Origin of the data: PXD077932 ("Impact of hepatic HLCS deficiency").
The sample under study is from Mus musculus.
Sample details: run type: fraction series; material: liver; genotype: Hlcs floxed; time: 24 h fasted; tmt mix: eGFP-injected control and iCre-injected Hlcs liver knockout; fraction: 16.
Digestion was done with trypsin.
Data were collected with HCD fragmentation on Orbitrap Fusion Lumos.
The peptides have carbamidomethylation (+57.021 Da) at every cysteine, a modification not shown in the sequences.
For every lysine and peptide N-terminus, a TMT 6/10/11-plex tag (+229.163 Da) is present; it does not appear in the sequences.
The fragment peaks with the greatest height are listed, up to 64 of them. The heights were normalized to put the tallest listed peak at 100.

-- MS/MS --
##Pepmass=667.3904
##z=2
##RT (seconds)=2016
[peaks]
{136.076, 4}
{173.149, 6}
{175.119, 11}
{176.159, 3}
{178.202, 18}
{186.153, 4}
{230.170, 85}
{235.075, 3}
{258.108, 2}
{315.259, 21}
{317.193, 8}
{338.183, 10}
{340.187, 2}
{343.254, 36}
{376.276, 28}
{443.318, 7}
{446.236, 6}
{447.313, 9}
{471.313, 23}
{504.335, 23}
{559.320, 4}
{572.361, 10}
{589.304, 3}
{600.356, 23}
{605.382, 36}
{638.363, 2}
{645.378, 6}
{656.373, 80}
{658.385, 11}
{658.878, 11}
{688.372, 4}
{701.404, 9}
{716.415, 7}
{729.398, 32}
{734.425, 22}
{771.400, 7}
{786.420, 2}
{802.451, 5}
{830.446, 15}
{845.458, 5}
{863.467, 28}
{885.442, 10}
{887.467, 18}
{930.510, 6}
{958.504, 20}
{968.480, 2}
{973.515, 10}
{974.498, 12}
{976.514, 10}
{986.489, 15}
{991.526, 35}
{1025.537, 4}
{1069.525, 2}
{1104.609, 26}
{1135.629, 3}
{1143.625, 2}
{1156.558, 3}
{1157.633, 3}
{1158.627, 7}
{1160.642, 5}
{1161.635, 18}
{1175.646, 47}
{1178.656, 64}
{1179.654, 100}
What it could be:
- LQEETGAK 99%
Mods: only the fixed ones
Calculated monoisotopic mass: 1332.7655 Da
Error: +0.6 ppm
Peaks accounted for: {"cleaved tag": 230.170, "int QE": 258.108, "a1": 315.259, "b1": 343.254, "y1": 376.276, "a2": 443.318, "y2": 447.313, "b2": 471.313, "y3": 504.335, "a3": 572.361, "b3": 600.356, "y4": 605.382, "prec-H2O++": 658.385, "prec-NH3++": 658.878, "a4": 701.404, "y5-H2O": 716.415, "b4": 729.398, "y5": 734.425, "a5": 802.451, "b5": 830.446, "y6-H2O": 845.458, "y6": 863.467, "b6": 887.467, "a7": 930.510, "b7": 958.504, "y7-H2O": 973.515, "y7-NH3": 974.498, "y7": 991.526}